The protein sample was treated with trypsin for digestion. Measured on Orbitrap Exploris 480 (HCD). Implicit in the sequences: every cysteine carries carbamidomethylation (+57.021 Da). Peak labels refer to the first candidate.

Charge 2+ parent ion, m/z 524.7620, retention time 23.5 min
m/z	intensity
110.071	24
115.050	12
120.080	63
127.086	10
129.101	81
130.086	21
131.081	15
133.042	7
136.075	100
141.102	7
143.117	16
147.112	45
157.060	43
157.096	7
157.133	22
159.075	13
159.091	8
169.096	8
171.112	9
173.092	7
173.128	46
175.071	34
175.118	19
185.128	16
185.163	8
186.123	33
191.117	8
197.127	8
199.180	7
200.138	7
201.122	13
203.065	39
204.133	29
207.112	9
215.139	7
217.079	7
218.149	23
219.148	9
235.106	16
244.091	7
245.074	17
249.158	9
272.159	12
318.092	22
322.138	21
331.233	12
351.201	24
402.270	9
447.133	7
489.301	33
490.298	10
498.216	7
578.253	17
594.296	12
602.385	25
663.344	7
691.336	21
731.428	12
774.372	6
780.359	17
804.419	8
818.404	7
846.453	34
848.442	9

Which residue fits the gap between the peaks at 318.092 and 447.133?
The difference is 129.041, which corresponds to glutamate (E), residue mass 129.043.

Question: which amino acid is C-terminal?
Residue: lysine (K).

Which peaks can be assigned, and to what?
* 129.101 = y1-H2O+
* 130.086 = y1-NH3+
* 147.112 = y1+
* 175.071 = a2+
* 200.138 = y2-H2O+
* 201.122 = y2-NH3+
* 203.065 = b2+
* 218.149 = y2+
* 272.159 = internal-ISA
* 318.092 = b3+
* 331.233 = y3+
* 402.270 = y4+
* 447.133 = b4+
* 489.301 = y5+
* 602.385 = y6+
* 731.428 = y7+
* 846.453 = y8+

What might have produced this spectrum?
SDDEISALAK
Chance of being right: 0.98

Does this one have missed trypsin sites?
None.